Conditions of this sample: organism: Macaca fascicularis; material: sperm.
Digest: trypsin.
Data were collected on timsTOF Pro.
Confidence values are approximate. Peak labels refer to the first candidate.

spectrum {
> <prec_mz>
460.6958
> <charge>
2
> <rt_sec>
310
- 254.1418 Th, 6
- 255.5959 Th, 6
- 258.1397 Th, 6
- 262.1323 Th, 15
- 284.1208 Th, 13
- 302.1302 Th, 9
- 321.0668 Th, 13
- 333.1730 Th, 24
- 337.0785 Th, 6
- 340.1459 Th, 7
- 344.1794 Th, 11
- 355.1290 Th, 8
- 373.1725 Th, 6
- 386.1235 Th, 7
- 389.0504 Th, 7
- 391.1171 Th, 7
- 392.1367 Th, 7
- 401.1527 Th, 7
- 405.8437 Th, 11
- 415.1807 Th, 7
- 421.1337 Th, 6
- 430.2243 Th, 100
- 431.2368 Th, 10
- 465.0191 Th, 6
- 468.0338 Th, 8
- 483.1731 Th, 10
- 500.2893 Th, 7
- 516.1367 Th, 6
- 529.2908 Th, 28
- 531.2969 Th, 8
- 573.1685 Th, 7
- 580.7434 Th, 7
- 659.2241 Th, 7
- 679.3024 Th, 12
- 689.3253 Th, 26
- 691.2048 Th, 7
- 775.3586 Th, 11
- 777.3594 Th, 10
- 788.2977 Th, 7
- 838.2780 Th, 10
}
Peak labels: 430.2243 y4; 529.2908 y5; 689.3253 y6; 333.1730 y3
Plausible peptides: {"AC[+57.0215]C[+57.0215]VPADK": 0.99}
Mods: carbamidomethylation on C2 and carbamidomethylation on C3 | Molecular formula: C36H61N11O13S2 | Precursor mass error: -13.2 ppm | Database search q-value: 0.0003 | Neutral mass: 919.377 Da | Stretches of unproven order: A1-C2, A6-K8